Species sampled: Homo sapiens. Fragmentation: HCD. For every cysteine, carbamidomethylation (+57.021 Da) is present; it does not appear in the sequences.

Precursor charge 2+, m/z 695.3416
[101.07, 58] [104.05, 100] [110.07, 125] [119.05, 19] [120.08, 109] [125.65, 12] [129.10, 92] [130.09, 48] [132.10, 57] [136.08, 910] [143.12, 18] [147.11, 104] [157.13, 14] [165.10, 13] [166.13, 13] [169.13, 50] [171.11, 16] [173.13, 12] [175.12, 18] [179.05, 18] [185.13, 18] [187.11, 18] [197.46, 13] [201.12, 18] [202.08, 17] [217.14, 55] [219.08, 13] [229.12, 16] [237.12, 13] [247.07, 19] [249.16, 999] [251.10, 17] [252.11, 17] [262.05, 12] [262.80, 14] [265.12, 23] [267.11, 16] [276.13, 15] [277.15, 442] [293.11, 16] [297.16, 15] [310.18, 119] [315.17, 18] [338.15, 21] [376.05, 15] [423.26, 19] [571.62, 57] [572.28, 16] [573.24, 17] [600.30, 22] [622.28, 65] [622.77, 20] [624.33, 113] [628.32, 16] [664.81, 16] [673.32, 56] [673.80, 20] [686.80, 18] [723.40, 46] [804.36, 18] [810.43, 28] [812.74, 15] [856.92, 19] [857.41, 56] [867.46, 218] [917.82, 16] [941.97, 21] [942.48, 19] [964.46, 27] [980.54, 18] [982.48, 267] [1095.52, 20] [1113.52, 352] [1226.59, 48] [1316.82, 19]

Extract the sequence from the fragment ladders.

The 2+ precursor ion, m/z 695.3416, has neutral mass 1388.669 Da.

y ladder (C-terminus first), start = water + proton (19.018):
y1 147.11: +128.09 = K
y2 310.18: +163.07 = Y
y3 423.26: +113.08 = L/I
y5 624.33: +201.07 = maybe N + S; order not shown
y6 723.40: +99.07 = V
y7 810.43: +87.03 = S
y8 867.46: +57.03 = G
y9 982.48: +115.02 = D
y10 1113.52: +131.04 = M
How far from the last y ion to MH+? 276.16 = maybe L/I + Y; order not shown

From these steps alone: {276.16}MDGSV{201.07}LYK. Leu and Ile weigh the same, so both are written L.

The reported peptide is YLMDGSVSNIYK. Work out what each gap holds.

YL accounts for the 276.16 gap (calc. 276.147).
SN accounts for the 201.07 gap (calc. 201.075).
Total: 1388.665 Da calculated, 1388.669 Da from the precursor.

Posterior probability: 0.99
Annotated peaks:
* 104.05 = imm. M
* 129.10 = y1-H2O
* 130.09 = y1-NH3
* 136.08 = imm. Y
* 147.11 = y1
* 187.11 = internal SV
* 202.08 = internal SN
* 219.08 = internal MD-CO
* 247.07 = internal MD
* 249.16 = a2
* 277.15 = b2
* 310.18 = y2
* 315.17 = internal SNI
* 423.26 = y3
* 624.33 = y5
* 723.40 = y6
* 810.43 = y7
* 867.46 = y8
* 982.48 = y9
* 1095.52 = y10-H2O
* 1113.52 = y10